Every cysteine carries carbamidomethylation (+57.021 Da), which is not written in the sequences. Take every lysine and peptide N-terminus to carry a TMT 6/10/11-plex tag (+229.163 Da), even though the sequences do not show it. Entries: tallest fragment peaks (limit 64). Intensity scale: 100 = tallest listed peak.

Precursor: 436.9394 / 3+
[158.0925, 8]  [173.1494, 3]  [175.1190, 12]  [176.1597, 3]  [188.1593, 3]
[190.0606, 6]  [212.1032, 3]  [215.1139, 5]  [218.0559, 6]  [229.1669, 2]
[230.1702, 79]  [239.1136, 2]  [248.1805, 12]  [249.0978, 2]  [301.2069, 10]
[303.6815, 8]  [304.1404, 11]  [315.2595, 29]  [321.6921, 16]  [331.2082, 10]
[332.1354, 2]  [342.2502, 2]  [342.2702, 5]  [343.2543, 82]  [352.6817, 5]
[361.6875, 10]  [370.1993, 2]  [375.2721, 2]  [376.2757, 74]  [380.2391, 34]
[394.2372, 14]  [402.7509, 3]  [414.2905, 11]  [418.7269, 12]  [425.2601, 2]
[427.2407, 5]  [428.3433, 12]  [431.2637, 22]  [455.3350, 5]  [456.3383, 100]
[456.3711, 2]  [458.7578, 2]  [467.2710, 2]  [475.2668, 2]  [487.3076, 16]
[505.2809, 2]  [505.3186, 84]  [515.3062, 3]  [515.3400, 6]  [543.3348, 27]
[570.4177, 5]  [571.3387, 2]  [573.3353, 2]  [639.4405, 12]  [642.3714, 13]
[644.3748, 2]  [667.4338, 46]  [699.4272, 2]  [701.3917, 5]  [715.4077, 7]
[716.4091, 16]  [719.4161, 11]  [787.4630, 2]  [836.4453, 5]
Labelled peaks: 376.2757 -> y1, 505.3186 -> y2, 642.3714 -> y3, 321.6921 -> y3^2+, 427.2407 -> y5^2+, 343.2543 -> b1, 456.3383 -> b2, 667.4338 -> b4, 402.7509 -> b5^2+, 467.2710 -> b6^2+, 487.3076 -> y2-H2O, 370.1993 -> y4-NH3^2+, 836.4453 -> y5-NH3, 418.7269 -> y5-NH3^2+, 475.2668 -> y6-NH3^2+, 787.4630 -> b5-NH3, 394.2372 -> b5-NH3^2+, 458.7578 -> b6-NH3^2+, 315.2595 -> a1, 428.3433 -> a2, 639.4405 -> a4, 431.2637 -> precursor-NH3^3+, 212.1032 -> internal PN, 230.1702 -> whole tag
Candidate peptides:
- IIPNHEK | 95%
Mods: only the fixed ones | Error: -0.3 ppm | Share of listed intensity explained: 70% | Bond coverage: 5 of 6 | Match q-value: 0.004 | Peptide ends: one end was not made by the enzyme

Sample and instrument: The specimen is from Homo sapiens. Sample conditions: material: lung tissue; clinical group: never-smoker lung adenocarcinoma without EGFR or ALK alteration; extract: tryptic peptides, high-pH reversed-phase fraction, global proteome; fraction: 11. The digesting enzyme was trypsin. Instrument: Q Exactive; fragmentation: HCD.